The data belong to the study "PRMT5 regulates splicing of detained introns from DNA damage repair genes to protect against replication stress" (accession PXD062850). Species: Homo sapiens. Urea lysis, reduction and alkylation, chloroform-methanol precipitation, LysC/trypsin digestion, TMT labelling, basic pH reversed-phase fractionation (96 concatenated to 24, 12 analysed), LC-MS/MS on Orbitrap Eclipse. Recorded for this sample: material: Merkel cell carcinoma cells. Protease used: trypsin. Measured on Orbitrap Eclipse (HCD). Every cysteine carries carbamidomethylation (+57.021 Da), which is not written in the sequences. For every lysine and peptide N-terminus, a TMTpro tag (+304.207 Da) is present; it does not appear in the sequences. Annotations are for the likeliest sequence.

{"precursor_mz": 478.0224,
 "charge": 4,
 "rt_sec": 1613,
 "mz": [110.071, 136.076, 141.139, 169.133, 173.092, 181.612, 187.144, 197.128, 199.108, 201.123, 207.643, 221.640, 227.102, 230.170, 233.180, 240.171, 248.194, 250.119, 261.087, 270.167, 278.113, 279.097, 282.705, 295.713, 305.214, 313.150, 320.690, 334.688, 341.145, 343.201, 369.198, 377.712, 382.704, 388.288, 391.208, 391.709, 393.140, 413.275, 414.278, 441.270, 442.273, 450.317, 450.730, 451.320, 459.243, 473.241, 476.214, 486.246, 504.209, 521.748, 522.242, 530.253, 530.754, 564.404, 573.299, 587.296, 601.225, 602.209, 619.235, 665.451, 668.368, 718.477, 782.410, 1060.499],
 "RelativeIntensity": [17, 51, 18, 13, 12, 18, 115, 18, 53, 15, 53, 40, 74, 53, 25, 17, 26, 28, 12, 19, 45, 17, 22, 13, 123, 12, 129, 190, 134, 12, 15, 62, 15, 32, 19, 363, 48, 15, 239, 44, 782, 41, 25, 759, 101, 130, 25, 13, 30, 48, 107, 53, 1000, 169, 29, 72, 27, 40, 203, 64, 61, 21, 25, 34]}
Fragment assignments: 110.071: immonium H | 136.076: immonium Y | 173.092: int AT | 199.108: int PE-28 | 221.640: b1^2+ | 227.102: int PE | 250.119: int NY-28 | 270.167: b2^2+ | 278.113: int NY | 279.097: int YD | 282.705: y2^2+ | 305.214: tag ion | 334.688: b3^2+ | 341.145: int PEN | 382.704: b4-18^2+ | 391.709: b4^2+ | 393.140: int NYD | 414.278: a1 | 442.273: b1 | 451.320: y1 | 473.241: b5^2+ | 504.209: int PENY | 521.748: b6-18^2+ | 522.242: b6-17^2+ | 530.754: b6^2+ | 564.404: y2 | 587.296: b7^2+ | 619.235: int PENYD | 665.451: y3 | 668.368: b3 | 718.477: y4-18 | 782.410: b4 | 1060.499: b6
Putative peptide: HPENYDLATLK
Probability correct: 99%
Backbone bonds with an ion: 10 of 10 | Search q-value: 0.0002 | Observed mass: 1908.060 Da